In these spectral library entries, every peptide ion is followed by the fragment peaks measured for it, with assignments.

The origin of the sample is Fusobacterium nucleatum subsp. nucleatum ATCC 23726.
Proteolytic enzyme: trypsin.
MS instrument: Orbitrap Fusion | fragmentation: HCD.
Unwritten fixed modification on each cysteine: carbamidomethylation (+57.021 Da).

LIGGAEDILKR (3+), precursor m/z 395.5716
110.071	4	?
112.087	3	imm(R-NH3)
113.071	4	?
115.050	11	GG internal
120.081	55	?
124.039	5	?
129.066	12	GA internal
129.102	47	?
130.086	11	?
136.076	9	?
141.066	43	?
147.113	17	?
149.162	4	?
149.168	6	?
149.175	8	?
149.182	4	?
149.188	4	?
155.082	5	?
158.093	10	y_1-NH3+
159.077	17	?
159.092	5	?
170.060	4	?
171.113	4	IG internal
173.092	14	AE-CO internal
173.457	4	?
175.119	100	y_1+
181.061	4	?
183.113	4	?
183.149	13	?
186.088	25	GGA internal
187.072	9	?
197.129	5	?
199.072	3	?
199.181	76	a_2+
201.087	15	AE internal
201.124	16	DI-CO internal
211.144	20	?
215.139	25	?
217.135	3	?
227.067	5	ED-H2O internal
227.176	6	b_2+
228.135	7	IGG internal
228.663	4	?
229.119	6	DI internal
231.114	3	?
233.129	6	?
233.165	6	?
242.187	8	LK internal
243.134	15	?
245.077	12	ED internal
245.129	8	?
246.182	13	?
252.099	3	?
258.109	3	GAE internal
260.197	4	?
261.124	4	?
265.195	3	y_4++
271.177	6	?
286.188	17	y_2-NH3+
287.136	3	?
303.215	25	y_2+
310.213	5	?
315.130	3	GGAE internal
316.114	11	AED internal
321.156	5	?
322.709	4	y_5++
340.202	4	?
358.162	5	EDI internal
358.214	5	?
359.266	4	?
373.136	4	GAED internal
378.225	12	y_6-H2O++
387.231	5	y_6++
399.272	11	y_3-NH3+
402.247	9	?
412.147	3	?
416.299	48	y_3+
418.210	14	?
422.749	4	y_7++
429.288	3	?
430.158	5	?
435.236	23	?
451.762	4	?
456.319	12	?
512.357	4	y_4-NH3+
515.331	8	?
529.383	56	y_4+
548.321	22	?
603.388	4	?
626.400	3	y_5-H2O+
627.386	6	y_5-NH3+
644.410	60	y_5+
659.354	3	?
662.399	3	?
677.363	10	?
755.442	12	y_6-H2O+
773.453	26	y_6+
844.489	8	y_7+
901.509	3	y_8+
958.532	14	y_9+
Match probability: 99%

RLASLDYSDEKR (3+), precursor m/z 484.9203
129.102	43	?
130.087	13	?
133.043	4	?
136.076	84	imm(Y)
143.118	3	?
147.113	21	?
157.109	4	y_1-H2O+
158.093	9	y_1-NH3+
171.077	4	?
172.116	9	?
173.129	4	?
173.452	7	?
175.119	71	y_1+
181.097	47	?
185.165	8	?
199.108	4	?
200.140	6	?
201.124	8	?
204.081	5	?
207.627	7	y_3-H2O++
209.092	70	?
213.087	4	?
217.137	25	?
218.150	27	?
223.108	4	?
225.171	5	?
227.103	4	?
229.119	4	?
232.076	4	?
235.108	31	?
239.114	4	?
240.135	5	?
242.114	10	?
245.132	5	?
251.103	9	?
258.146	3	?
260.198	3	?
262.086	10	?
263.103	7	?
283.145	27	?
286.188	4	y_2-NH3+
303.215	29	y_2+
311.140	7	?
317.662	6	y_5++
321.157	15	?
324.120	22	?
333.123	6	?
338.183	4	?
341.230	9	b_3+
346.140	7	?
350.219	5	?
364.151	6	?
373.209	4	?
377.204	5	?
378.182	39	?
391.145	3	?
399.194	3	y_6++
400.267	10	a_4+
410.252	16	b_4-H2O+
414.247	4	y_3-H2O+
419.692	5	?
422.171	5	?
428.263	48	b_4+
432.257	26	y_3+
443.194	6	?
450.215	10	?
468.225	12	?
479.229	67	?
481.229	4	?
496.252	5	?
513.352	19	a_5+
514.263	9	?
541.347	20	b_5+
547.285	23	y_4+
554.226	3	?
558.374	4	?
559.284	4	?
563.307	3	?
572.237	3	?
584.389	11	?
608.287	4	?
613.331	5	?
616.306	6	y_5-H2O+
617.293	4	y_5-NH3+
626.298	19	?
632.309	11	?
634.317	57	y_5+
639.348	10	b_6-NH3+
656.374	100	b_6+
723.314	8	?
726.416	15	?
733.401	4	?
734.404	6	?
741.325	32	?
756.438	3	?
797.381	22	y_6+
819.438	4	b_7+
831.397	6	?
839.500	3	?
912.407	12	y_7+
Match probability: 99%

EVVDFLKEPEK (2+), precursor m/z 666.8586
120.081	8	imm(F)
129.102	20	y_1-H2O+
130.086	10	y_1-NH3+
136.076	2	?
147.113	14	y_1+
155.118	2	?
156.102	4	?
157.098	3	?
157.134	2	?
159.076	4	?
173.129	11	?
173.450	9	?
173.459	4	?
183.113	16	?
185.165	6	?
186.087	3	?
187.072	3	?
187.108	2	VD-CO internal
201.124	100	a_2+
211.108	8	b_2-H2O+
213.160	4	?
215.103	10	VD internal
215.139	2	?
227.103	6	EP internal
229.119	46	b_2+
233.165	2	?
235.108	4	DF-CO internal
240.134	5	?
242.187	6	LK internal
257.161	4	?
258.145	13	y_2-H2O+
260.197	4	?
263.103	6	DF internal
272.161	8	?
275.172	4	?
276.156	4	y_2+
284.161	3	?
286.140	5	?
294.145	3	?
300.131	2	?
304.126	2	?
310.177	5	b_3-H2O+
312.156	47	?
314.208	2	?
328.187	2	b_3+
330.166	17	?
337.188	2	?
355.198	3	y_3-H2O+
362.171	9	VDF internal
369.177	2	?
371.230	2	LKE internal
373.209	33	y_3+
376.187	5	DFL internal
383.229	5	?
386.204	2	?
411.224	17	?
415.157	3	?
425.204	9	b_4-H2O+
429.236	4	?
445.753	4	y_7++
446.297	2	?
460.253	3	?
476.234	2	?
484.241	16	y_4-H2O+
502.251	8	y_4+
503.264	4	y_8++
514.227	3	?
517.274	4	?
518.296	6	FLKE internal
547.345	3	?
552.801	4	y_9++
557.269	3	?
572.272	3	b_5-H2O+
574.295	17	?
615.312	3	?
630.346	11	y_5+
633.324	11	?
672.297	3	?
676.352	4	?
689.321	15	?
714.382	4	?
732.393	12	?
743.430	10	y_6+
762.436	2	?
788.390	16	?
789.393	21	?
877.461	6	?
885.456	2	?
890.498	11	y_7+
901.473	11	?
902.476	22	?
942.493	3	b_8-H2O+
945.523	3	?
948.500	8	?
1000.537	2	?
1001.543	6	?
1005.523	15	y_8+
1061.584	5	?
1102.590	4	?
1104.592	11	y_9+
Match probability: 99%

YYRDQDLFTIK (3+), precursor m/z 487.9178
129.102	30	y_1-H2O+
130.086	22	y_1-NH3+
131.082	4	?
136.076	100	imm(Y)
143.118	4	?
147.044	4	?
147.113	35	y_1+
157.097	3	?
173.454	4	?
175.119	3	?
177.103	73	?
183.150	3	?
187.144	8	?
197.129	3	?
201.124	5	?
205.098	8	?
214.087	2	?
214.119	10	?
215.140	3	?
217.099	5	?
221.129	3	?
229.119	3	?
230.150	3	?
231.114	5	?
233.165	2	?
242.187	3	y_2-H2O+
245.093	3	?
246.092	5	?
248.161	7	?
249.124	5	?
260.198	14	y_2+
261.160	3	?
262.120	19	?
267.150	3	?
272.136	3	?
287.172	3	?
299.140	10	a_2+
300.136	2	?
303.146	4	?
305.183	20	?
307.144	2	?
316.203	2	?
317.129	4	?
320.173	2	?
344.198	5	LFT-H2O internal
345.160	2	?
357.251	11	?
358.210	3	?
361.246	10	y_3+
362.208	3	LFT internal
376.220	21	?
382.192	2	?
389.241	2	?
393.160	5	?
421.182	3	b_6++
435.200	9	YRD internal
452.226	3	?
463.723	2	?
470.334	2	?
490.304	3	y_4-H2O+
498.196	3	?
507.261	17	?
508.314	12	y_4+
509.261	2	?
515.222	8	RDQD internal
535.264	3	?
563.258	3	YRDQ internal
568.311	2	y_9++
584.378	2	?
598.264	9	b_4+
603.294	2	?
604.277	6	?
606.298	2	?
615.289	2	?
621.304	23	?
621.398	4	y_5+
628.307	3	?
632.272	2	?
649.843	6	y_10++
661.260	4	?
678.286	23	?
683.447	6	?
726.323	3	b_5+
750.363	3	?
751.352	3	?
768.373	28	?
775.374	3	?
791.370	10	?
824.323	6	b_6-NH3+
841.350	26	b_6+
858.411	2	?
876.423	3	?
910.443	4	?
938.438	6	?
954.434	3	b_7+
995.465	4	?
1011.491	4	?
1021.475	7	?
1039.486	6	?
1124.574	3	?
Match probability: 99%

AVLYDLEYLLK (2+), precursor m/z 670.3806
120.081	5	?
129.102	11	y_1-H2O+
130.086	6	y_1-NH3+
136.076	76	imm(Y)
143.118	100	a_2+
147.113	17	y_1+
169.134	4	?
171.113	81	b_2+
173.452	14	?
175.119	22	?
181.097	3	?
185.165	6	VL-CO internal
187.144	4	?
197.129	4	?
199.108	6	?
199.181	19	LL-CO internal
201.124	7	DL-CO internal
211.145	3	?
213.160	3	VL internal
215.103	3	?
215.139	6	LE-CO internal
217.137	8	?
227.103	7	?
227.176	11	LL internal
229.118	9	DL internal
230.078	3	?
233.093	2	?
239.176	6	?
242.187	3	y_2-H2O+
243.134	19	LE internal
245.132	5	?
249.160	39	LY-CO internal
256.166	3	?
260.197	21	y_2+
261.091	4	?
265.119	2	EY-CO internal
277.155	16	LY internal
279.098	8	YD internal
284.197	18	b_3+
293.114	7	EY internal
300.159	3	?
332.128	5	?
356.219	12	?
358.161	28	DLE internal
373.282	18	y_3+
374.174	4	?
384.188	14	?
388.186	6	LEY-H2O internal
390.242	3	YLL internal
392.182	27	LYD internal
401.215	16	?
406.198	24	LEY internal
426.225	3	?
442.161	3	?
469.304	4	?
471.246	3	?
475.222	2	?
476.204	3	?
476.264	5	?
487.257	3	?
491.286	3	?
493.231	6	?
502.263	4	?
503.215	8	?
505.266	6	LYDL internal
519.283	7	LEYL internal
521.225	38	YDLE internal
536.345	28	y_4+
555.246	3	?
555.290	4	?
556.294	5	?
581.305	8	?
589.289	6	?
599.315	64	?
606.313	6	?
616.299	7	?
634.309	23	?
639.267	3	?
647.376	4	y_5-H2O+
656.293	4	?
665.388	13	y_5+
666.277	5	?
684.288	11	?
687.339	2	?
688.343	3	?
704.358	13	?
712.400	5	?
747.393	6	?
752.351	6	?
769.378	5	?
778.472	19	y_6+
797.372	16	?
801.427	3	?
817.441	6	?
876.473	3	y_7-NH3+
893.498	41	y_7+
910.458	5	?
930.525	3	?
1056.562	38	y_8+
1169.644	13	y_9+
Match probability: 99%